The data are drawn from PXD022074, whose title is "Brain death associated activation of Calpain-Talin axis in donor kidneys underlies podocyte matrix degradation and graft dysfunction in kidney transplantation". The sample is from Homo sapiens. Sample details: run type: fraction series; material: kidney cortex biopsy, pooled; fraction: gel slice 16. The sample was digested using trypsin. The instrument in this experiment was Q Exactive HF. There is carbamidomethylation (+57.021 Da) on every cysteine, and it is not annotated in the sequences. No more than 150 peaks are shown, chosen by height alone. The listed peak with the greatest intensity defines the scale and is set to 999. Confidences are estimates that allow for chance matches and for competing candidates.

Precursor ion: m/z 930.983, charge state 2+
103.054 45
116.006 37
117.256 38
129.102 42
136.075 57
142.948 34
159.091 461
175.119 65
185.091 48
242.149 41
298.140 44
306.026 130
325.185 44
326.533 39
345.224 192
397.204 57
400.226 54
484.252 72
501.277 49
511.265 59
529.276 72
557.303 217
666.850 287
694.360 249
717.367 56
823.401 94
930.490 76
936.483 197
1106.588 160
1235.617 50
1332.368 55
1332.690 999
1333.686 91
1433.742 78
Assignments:
  175.119 y1
  345.224 y3
  557.303 y5
  694.360 y6
  823.401 y7
  936.483 y8
  1106.588 y10
  1235.617 y11
  1332.690 y12
  666.850 y12^2
  1433.742 y13
  717.367 y13^2
  242.149 b3
  529.276 b5
  511.265 b5-H2O
  501.277 a5
  298.140 int PEA
  397.204 int PEAV
  159.091 immonium W
  1333.686 y12 iso1
Peptide matches: {"AGLWTPEAVIEHPDAVR": 0.99}
Modifications: none
Formula: C84H129N23O25
Calculated mass: 1859.9530 Da
Protein match: S-methylmethionine--homocysteine S-methyltransferase BHMT2 (BHMT2, Q9H2M3)
Protein's organism: Homo sapiens